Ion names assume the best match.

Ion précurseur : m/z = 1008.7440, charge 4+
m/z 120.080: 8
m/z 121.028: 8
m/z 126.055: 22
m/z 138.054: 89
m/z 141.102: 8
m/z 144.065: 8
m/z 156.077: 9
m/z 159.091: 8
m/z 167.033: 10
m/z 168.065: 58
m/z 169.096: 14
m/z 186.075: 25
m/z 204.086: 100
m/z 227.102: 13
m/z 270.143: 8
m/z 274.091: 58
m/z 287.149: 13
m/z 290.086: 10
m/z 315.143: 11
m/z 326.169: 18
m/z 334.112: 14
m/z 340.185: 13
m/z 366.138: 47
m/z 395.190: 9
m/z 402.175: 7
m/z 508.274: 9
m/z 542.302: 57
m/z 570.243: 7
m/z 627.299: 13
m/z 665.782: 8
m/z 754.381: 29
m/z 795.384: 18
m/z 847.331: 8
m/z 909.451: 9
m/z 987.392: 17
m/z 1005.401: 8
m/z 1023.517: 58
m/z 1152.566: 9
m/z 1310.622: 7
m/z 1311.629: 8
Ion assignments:
| m/z | ion |
|---|---|
| 542.302 | y6+ |
| 754.381 | y8+ |
| 1023.517 | y11+ |
| 1152.566 | y12+ |
| 1310.622 | y14+ |
| 909.451 | y19++ |
| 315.143 | b2+ |
| 402.175 | b3+ |
| 847.331 | b7+ |
| 1005.401 | b9+ |
| 570.243 | b4-H2O+ |
| 987.392 | b9-H2O+ |
| 287.149 | a2+ |
| 270.143 | PAT internal |
| 326.169 | PVE internal |
| 340.185 | PEL internal |
| 395.190 | PAPE internal |
| 508.274 | PAPEL internal |
| 627.299 | PELSAE internal |
| 159.091 | immonium W |
| 1311.629 | y14+ M+1 |
Possible identities:
1. (cam)-AWSWSGDSAPVELLLSDETLPAPELSAEPATPDPAAGAR - doubtful
Precursor neutral mass: 4030.947 Da

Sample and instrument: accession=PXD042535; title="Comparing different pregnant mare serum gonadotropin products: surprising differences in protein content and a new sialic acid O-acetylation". Source species: Equus caballus. 50 µg of each product digested by modified FASP (3K MWCO filter, DTT reduction, iodoacetamide alkylation) with trypsin or GluC for 16 h, C18 ZipTip desalting; LC-MS/MS on Q Exactive. Enzymatic digestion was performed using trypsin. The experiment used Q Exactive as its mass spectrometer.